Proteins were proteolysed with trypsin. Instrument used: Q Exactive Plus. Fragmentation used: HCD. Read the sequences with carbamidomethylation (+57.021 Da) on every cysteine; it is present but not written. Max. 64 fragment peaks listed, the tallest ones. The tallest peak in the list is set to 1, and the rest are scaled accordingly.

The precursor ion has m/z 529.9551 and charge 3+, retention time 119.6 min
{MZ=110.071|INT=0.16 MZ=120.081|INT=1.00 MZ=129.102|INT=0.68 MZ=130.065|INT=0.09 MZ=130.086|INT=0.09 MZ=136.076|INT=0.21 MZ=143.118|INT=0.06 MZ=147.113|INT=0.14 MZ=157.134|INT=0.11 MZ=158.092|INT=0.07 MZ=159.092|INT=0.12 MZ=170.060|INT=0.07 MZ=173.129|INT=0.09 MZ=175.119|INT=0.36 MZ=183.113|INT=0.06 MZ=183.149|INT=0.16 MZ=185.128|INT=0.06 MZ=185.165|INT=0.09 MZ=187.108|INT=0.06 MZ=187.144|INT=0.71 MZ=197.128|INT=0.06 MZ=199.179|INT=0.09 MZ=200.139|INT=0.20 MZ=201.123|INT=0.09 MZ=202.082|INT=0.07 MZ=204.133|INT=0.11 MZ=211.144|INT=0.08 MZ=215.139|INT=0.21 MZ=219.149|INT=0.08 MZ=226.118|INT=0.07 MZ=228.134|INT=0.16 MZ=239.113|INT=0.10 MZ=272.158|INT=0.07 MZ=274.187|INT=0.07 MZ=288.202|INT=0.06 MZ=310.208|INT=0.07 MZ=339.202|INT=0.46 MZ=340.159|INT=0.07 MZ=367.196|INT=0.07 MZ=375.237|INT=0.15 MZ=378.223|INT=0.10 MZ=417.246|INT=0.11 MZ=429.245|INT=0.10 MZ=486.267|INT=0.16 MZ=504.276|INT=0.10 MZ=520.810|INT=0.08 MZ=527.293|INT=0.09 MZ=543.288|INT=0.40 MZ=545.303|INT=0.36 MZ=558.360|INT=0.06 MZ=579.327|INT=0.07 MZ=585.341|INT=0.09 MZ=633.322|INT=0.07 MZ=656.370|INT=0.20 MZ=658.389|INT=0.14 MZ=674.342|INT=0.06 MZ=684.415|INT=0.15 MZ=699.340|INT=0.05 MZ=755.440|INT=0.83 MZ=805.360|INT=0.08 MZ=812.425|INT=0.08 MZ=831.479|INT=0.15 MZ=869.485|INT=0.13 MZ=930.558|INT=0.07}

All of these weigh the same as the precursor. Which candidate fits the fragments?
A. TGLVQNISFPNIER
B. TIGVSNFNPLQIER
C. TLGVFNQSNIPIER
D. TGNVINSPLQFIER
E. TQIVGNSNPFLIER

The answer is TIGVSNFNPLQIER, option B. Counting the matched b and y ions gives 3 for A, 9 for B, 4 for C, 2 for D and 3 for E.

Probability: 99%
Fragment matches: 120.081 is imm F | 158.092 is y_1-NH3 | 175.119 is y_1 | 183.149 is int PL-CO | 187.108 is int VS | 187.144 is a_2 | 197.128 is b_2-H2O | 202.082 is int SN | 211.144 is int PL | 215.139 is b_2 | 272.158 is b_3 | 339.202 is int PLQ | 378.223 is y_6^2 | 417.246 is y_3 | 527.293 is y_4-H2O | 545.303 is y_4 | 658.389 is y_5 | 755.440 is y_6 | 869.485 is y_7